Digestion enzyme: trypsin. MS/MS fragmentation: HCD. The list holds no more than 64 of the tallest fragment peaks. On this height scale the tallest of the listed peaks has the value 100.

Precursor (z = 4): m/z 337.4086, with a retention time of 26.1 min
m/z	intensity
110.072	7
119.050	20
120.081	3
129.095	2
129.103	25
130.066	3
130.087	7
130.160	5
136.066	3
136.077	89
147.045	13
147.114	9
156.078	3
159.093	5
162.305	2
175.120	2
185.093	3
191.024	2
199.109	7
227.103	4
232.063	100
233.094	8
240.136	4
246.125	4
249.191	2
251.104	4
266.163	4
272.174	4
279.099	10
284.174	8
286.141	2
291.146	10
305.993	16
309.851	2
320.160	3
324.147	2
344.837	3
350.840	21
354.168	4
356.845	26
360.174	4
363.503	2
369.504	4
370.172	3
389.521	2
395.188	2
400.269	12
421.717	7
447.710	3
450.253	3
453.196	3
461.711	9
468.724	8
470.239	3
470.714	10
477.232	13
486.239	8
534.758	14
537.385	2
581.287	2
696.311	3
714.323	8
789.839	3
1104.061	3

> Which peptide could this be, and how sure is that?
YDPEKDEWHK (confidence 0.99)

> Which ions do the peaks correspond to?
110.072: imm(H)
129.103: y1-H2O
130.087: y1-NH3
136.077: imm(Y)
147.114: y1
159.093: imm(W)
251.104: a2
266.163: y2-H2O
279.099: b2
284.174: y2
291.146: y4-H2O^2
356.845: y8^3
395.188: y9^3
421.717: y6^2
477.232: y7-H2O^2
486.239: y7^2
534.758: y8^2
581.287: y4-H2O
696.311: y5-H2O
714.323: y5

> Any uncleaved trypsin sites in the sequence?
1 found, after K5.

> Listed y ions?
y1, y2, y5, y6, y7, y8 and y9.

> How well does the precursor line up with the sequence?
The computed m/z is 337.4057; the error is therefore +8.5 ppm.

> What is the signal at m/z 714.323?
m/z 714.323, ion y5, the last 5 residues (DEWHK), charge 1+.